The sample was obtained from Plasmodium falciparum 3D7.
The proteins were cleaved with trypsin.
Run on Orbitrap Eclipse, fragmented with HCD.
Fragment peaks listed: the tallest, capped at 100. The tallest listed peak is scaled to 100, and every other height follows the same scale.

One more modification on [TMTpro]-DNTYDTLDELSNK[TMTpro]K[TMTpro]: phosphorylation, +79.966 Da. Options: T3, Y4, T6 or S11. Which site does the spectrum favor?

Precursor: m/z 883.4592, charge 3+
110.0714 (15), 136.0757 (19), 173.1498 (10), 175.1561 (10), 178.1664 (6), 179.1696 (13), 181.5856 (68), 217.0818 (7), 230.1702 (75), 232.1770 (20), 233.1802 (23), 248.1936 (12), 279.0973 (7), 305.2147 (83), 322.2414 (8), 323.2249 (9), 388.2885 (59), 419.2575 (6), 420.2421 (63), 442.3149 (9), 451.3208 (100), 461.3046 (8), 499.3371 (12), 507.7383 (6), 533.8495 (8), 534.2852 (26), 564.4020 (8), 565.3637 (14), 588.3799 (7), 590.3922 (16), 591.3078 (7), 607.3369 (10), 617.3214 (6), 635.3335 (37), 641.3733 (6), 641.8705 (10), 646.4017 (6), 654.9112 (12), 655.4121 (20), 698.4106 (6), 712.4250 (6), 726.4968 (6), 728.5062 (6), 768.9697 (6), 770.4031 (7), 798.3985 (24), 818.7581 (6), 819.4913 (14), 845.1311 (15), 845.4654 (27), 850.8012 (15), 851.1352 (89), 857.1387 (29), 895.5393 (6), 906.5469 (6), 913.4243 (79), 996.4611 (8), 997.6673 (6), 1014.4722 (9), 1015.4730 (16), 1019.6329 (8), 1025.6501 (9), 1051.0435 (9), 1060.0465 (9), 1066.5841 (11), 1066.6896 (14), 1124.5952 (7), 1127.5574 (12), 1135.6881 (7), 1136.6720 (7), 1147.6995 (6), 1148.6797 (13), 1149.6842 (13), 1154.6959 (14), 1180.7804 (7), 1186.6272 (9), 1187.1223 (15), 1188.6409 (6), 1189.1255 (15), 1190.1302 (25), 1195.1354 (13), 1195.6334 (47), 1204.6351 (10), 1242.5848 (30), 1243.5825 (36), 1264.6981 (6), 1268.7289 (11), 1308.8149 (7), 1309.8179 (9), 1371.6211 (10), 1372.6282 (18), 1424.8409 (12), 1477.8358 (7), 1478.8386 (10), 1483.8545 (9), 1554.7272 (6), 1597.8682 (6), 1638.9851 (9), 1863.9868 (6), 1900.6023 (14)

The modified site is S11, giving [TMTpro]-DNTYDTLDELS[Phospho]NK[TMTpro]K[TMTpro]. ion(s): b(7) at 1127.5574, b(8) at 1242.5848 and b(9) at 1371.6211 | fits: S11 | does not fit: T6. Placement on S11 fits b(4) at 798.3985, b(5) at 913.4243 and b(8) at 1242.5848; placement on Y4 does not. b(3) at 635.3335, b(5) at 913.4243 and b(8) at 1242.5848 can be explained by S11 but not by T3.

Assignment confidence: 99%
Assigned peaks:
- 451.3208: y(1)
- 442.3149: y(2)(2+)
- 997.6673: y(3)
- 499.3371: y(3)(2+)
- 420.2421: b(1)
- 534.2852: b(2)
- 635.3335: b(3)
- 798.3985: b(4)
- 913.4243: b(5)
- 1014.4722: b(6)
- 1127.5574: b(7)
- 1242.5848: b(8)
- 1371.6211: b(9)
- 1066.6896: y(4)-H3PO4
- 533.8495: y(4)-H3PO4(2+)
- 590.3922: y(5)-H3PO4(2+)
- 1308.8149: y(6)-H3PO4
- 654.9112: y(6)-H3PO4(2+)
- 712.4250: y(7)-H3PO4(2+)
- 768.9697: y(8)-H3PO4(2+)
- 819.4913: y(9)-H3PO4(2+)
- 617.3214: b(3)-H2O
- 996.4611: b(6)-H2O
- 607.3369: a(3)
- 770.4031: a(4)
- 850.8012: precursor-H3PO4(3+)
- 136.0757: imm Y
- 305.2147: intact tag
- 1243.5825: b(8) M+1
- 1309.8179: y(6)-H3PO4 M+1